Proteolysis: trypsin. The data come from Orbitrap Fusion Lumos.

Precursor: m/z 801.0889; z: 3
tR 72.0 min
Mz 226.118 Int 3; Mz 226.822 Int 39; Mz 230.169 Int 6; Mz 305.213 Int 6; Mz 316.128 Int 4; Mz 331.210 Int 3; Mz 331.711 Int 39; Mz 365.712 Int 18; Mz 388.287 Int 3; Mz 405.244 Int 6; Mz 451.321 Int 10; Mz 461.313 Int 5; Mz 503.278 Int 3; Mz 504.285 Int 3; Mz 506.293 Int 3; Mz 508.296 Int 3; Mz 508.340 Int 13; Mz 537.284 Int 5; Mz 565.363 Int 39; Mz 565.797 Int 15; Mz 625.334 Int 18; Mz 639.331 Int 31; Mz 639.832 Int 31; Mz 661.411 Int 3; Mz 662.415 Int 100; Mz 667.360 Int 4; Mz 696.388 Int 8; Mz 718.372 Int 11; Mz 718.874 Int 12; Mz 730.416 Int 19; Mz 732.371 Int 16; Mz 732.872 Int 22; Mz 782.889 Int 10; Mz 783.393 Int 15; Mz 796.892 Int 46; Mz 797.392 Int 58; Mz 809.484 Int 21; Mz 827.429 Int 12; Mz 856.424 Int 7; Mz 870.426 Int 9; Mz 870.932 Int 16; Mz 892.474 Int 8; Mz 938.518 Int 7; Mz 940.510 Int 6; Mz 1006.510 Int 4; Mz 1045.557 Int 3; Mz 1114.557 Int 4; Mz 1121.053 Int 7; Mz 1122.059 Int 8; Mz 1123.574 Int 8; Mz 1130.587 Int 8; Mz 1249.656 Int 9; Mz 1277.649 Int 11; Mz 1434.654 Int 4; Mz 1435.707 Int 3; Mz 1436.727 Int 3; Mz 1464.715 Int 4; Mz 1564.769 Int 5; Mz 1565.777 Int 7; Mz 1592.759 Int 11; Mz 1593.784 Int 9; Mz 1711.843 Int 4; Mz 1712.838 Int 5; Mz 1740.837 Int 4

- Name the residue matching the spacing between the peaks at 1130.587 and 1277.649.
  It works out to 147.062, which fits phenylalanine (F) (residue mass 147.068).

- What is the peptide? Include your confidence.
  (+304.21)-RGPDQSGAGFWEFPGGK(+304.21) (very high, 99%)

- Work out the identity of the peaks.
  y1 (451.321), y2 (508.340), y3 (565.363), y4 (662.415), y4 2+ (331.711), y5 (809.484), y5 2+ (405.244), y6 (938.518), b1 (461.313), b4 (730.416), b4 2+ (365.712), b8 2+ (537.284), b9 (1130.587), b9 2+ (565.797), b10 (1277.649), b10 2+ (639.331), b11 2+ (732.371), b12 2+ (796.892), b13 2+ (870.426), a10 (1249.656), int WE (316.128), cleaved tag (305.213), b10 2+ 13C (639.832), b11 2+ 13C (732.872), b12 2+ 13C (797.392), b13 2+ 13C (870.932)
Probably mixed in: (+304.21)-VEYMLQSQINPQLAGHGGR, 3+, precursor 801.42. Ions: y7 (667.360), b3 (696.388), b4 (827.429), y9 (892.474), b5 (940.510), y10 (1006.510)